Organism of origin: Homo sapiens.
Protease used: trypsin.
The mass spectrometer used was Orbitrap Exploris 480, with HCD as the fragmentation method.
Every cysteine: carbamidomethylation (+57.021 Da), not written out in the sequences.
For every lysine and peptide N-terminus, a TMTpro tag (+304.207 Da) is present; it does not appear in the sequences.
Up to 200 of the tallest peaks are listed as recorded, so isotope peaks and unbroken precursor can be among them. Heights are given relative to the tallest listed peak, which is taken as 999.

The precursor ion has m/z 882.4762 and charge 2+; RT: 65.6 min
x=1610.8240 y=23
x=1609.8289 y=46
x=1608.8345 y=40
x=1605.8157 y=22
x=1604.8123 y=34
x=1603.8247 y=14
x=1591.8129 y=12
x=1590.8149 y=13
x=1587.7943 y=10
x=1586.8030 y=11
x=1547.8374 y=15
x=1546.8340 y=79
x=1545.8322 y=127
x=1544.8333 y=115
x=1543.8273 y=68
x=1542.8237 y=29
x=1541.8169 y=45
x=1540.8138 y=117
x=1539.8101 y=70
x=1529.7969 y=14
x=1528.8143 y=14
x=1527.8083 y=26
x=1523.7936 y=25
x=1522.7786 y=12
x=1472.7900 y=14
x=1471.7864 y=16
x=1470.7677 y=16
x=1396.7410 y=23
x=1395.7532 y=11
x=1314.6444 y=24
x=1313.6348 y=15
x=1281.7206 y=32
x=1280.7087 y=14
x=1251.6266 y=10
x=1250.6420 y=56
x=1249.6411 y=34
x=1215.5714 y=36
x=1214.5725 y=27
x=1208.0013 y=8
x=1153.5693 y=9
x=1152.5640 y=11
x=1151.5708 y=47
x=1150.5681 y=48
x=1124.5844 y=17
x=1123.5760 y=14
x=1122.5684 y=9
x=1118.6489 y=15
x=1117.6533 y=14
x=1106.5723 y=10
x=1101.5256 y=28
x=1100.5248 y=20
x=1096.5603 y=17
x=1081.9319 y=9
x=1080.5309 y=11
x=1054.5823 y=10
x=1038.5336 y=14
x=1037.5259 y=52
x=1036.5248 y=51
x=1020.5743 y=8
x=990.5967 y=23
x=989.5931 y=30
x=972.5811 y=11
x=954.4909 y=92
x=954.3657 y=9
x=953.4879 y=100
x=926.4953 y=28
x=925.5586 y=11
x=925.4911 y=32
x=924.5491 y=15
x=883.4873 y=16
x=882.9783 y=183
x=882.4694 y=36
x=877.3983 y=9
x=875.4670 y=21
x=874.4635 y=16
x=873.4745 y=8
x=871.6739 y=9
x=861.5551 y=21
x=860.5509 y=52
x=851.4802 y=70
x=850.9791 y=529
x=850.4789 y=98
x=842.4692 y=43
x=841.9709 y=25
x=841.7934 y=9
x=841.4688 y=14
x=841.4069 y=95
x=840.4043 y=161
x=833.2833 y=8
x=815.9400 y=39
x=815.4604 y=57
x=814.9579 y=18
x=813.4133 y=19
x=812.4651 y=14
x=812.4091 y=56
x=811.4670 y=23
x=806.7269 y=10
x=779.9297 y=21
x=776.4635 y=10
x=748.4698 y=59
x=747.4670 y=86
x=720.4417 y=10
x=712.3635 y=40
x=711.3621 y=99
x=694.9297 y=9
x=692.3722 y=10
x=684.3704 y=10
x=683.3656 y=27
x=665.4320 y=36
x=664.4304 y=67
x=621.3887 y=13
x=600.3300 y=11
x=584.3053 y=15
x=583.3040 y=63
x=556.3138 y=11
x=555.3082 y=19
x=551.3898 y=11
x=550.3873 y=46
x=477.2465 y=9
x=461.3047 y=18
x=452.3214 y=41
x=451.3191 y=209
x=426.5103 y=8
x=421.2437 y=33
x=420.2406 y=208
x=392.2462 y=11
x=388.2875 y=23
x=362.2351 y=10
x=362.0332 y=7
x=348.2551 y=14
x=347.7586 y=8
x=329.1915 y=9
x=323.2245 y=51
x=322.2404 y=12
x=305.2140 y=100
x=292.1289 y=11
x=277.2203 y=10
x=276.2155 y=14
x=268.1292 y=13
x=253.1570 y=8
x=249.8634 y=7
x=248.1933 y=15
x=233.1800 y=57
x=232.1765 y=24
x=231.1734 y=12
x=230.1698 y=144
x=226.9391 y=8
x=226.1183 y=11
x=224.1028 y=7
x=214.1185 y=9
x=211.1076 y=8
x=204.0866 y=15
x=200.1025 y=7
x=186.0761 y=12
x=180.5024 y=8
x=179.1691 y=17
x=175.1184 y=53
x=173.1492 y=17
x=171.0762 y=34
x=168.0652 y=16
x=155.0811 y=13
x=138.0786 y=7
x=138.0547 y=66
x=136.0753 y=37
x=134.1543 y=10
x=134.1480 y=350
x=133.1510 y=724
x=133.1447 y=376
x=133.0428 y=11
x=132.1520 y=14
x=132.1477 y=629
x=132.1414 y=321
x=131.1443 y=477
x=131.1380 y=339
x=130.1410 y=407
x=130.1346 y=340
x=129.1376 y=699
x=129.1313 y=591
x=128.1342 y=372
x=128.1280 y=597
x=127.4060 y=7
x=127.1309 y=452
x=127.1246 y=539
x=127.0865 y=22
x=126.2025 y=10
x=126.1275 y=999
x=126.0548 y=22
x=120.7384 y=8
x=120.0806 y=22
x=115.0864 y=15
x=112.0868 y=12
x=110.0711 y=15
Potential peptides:
1) DYQELM(+15.99)NVK 99%
Formula: C65[13C]14H128N14[15N]4O24S
Theoretical neutral mass: 1762.9421 Da
Precursor mass error: -2.4 ppm
Matched intensity: 76%
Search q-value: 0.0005
Order not shown by the fragments: none
What each peak is:
reporter ion	126.1275
reporter ion	133.1510
reporter ion	129.1376
reporter ion	132.1477
reporter ion	128.1280
reporter ion	129.1313
reporter ion	127.1246
reporter ion	131.1443
reporter ion	127.1309
reporter ion	130.1410
reporter ion	133.1447
reporter ion	128.1342
reporter ion	134.1480
reporter ion	130.1346
reporter ion	131.1380
reporter ion	132.1414
y1	451.3191
b1	420.2406
b4	840.4043
cleaved tag	305.2140
b5	953.4879
b3	711.3621
precursor-CH4SO²⁺	850.4789
b4 13C	841.4069
b5 13C	954.4909
y4-CH4SO	747.4670
y3	664.4304
b2	583.3040
y4-CH4SO 13C	748.4698
a4	812.4091
y5-CH4SO	860.5509
b6-CH4SO 13C	1037.5259
b6-CH4SO	1036.5248
b7-CH4SO	1150.5681
b7-CH4SO 13C	1151.5708
y2	550.3873
y1 13C	452.3214
b3 13C	712.3635
immonium Y	136.0753
y3 13C	665.4320
b7 13C	1215.5714
b8-CH4SO	1249.6411
b1 13C	421.2437
a5	925.4911
y6-CH4SO	989.5931
a5 13C	926.4953
a3	683.3656
b7	1214.5725
y6-CH4SO 13C	990.5967
y4	811.4670
y5-CH4SO 13C	861.5551
b6	1100.5248
a4 13C	813.4133
a2	555.3082
y7-CH4SO 13C	1118.6489
b2 13C	584.3053
y5	924.5491
b8	1313.6348
reporter ion	132.1520
y7-CH4SO	1117.6533
y8-CH4SO	1280.7087
y4 13C	812.4651
b6-CH4SO 13C2	1038.5336
y2 13C	551.3898
y5 13C	925.5586
a1	392.2462
b7-CH4SO 13C2	1152.5640
a2 13C	556.3138
a3 13C	684.3704
reporter ion	134.1543
b7-CH4SO 13C3	1153.5693
precursor-H2O²⁺	873.4745